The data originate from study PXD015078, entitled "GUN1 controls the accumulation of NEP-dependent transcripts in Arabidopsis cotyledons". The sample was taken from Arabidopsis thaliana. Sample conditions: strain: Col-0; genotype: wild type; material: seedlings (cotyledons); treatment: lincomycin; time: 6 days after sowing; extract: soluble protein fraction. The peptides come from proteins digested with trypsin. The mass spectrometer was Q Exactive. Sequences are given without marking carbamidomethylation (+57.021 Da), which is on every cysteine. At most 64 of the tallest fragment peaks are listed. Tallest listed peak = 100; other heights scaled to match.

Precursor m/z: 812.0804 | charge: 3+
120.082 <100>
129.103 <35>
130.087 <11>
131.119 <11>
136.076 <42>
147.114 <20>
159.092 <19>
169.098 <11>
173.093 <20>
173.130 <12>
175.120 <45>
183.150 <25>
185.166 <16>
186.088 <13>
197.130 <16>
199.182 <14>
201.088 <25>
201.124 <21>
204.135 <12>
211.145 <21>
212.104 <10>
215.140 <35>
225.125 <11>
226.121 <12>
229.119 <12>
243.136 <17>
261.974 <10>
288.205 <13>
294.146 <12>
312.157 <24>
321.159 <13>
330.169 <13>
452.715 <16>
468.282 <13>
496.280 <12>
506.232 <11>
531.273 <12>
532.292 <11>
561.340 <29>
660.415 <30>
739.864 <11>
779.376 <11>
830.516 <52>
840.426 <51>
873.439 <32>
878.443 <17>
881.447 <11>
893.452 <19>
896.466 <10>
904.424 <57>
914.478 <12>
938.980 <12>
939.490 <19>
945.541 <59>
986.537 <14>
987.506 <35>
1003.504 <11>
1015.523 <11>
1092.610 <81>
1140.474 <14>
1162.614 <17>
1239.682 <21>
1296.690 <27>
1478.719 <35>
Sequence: LGSEVTVVEFAADIVPAM[+15.9949]DGEIR (possible, 60%) / anything else (possible, 40%)
Precursor neutral mass: 2433.219 Da
Fragment matches:
120.082 → immonium F
904.424 → y8
840.426 → y8-CH4SO
175.120 → y1
939.490 → y9-CH4SO
452.715 → y8^2
288.205 → y2
1015.523 → y19-H2O^2